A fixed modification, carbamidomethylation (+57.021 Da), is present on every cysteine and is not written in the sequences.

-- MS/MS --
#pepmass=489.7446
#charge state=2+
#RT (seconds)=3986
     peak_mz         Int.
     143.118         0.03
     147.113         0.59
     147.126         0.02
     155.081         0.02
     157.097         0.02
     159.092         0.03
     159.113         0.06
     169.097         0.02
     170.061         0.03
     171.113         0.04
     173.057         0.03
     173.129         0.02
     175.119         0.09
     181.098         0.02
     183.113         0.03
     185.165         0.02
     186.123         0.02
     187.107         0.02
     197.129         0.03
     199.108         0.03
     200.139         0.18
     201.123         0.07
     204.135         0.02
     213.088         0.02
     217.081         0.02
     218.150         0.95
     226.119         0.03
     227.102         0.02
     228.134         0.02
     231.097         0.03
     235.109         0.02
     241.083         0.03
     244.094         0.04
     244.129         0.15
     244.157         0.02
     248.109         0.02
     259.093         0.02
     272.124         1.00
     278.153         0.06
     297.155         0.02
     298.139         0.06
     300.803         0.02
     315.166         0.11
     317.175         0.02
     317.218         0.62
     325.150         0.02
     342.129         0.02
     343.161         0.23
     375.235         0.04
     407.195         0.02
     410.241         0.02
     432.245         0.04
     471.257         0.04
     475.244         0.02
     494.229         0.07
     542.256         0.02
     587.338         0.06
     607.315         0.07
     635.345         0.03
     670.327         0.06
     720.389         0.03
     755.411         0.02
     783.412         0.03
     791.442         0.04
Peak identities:
147.113 → y1 +K
278.153 → y2 +M
407.195 → y3 +E
494.229 → y4 +S
607.315 → y5 +L
720.389 → y6 +I
259.093 → b2 +EE
241.083 → b2-H2O
231.097 → a2
Match: EEILSEMK
Reliability: firm, 99%
Alternative assignments: none in contention
Modified residues: none
Chemical formula: C41H71N9O16S
Monoisotopic mass: 977.4739 Da
Precursor mass error: +0.7 ppm
Backbone bonds with an ion: 6 of 7
Residues whose order the peaks leave open: none

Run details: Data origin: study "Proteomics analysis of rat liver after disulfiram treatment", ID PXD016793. Derived from Rattus norvegicus. Liver homogenized in sodium deoxycholate buffer, reduced/alkylated (TCEP, chloroacetamide), trypsin digested, SDB-RPS StageTip cleanup; nanoLC C18 120 min gradient, Q Exactive HF-X DDA top20 HCD positive mode; MaxQuant LFQ. Sample details: strain: Sprague-Dawley; material: liver; treatment: none (standard diet alone); dose: 0 mg/kg body weight; medium: standard diet; time: 12 weeks. For digestion, trypsin was used. Method used for fragmentation: HCD.